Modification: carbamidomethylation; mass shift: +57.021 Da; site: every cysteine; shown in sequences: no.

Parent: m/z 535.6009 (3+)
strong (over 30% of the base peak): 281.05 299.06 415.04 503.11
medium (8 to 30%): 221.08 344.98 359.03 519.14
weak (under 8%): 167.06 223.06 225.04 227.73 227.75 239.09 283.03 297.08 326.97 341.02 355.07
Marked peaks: none
Ranking: {"IGDVVGSSGANQQTSGK": "about even"}

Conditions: Peptides were produced with trypsin as the protease. Precursors were fragmented using HCD.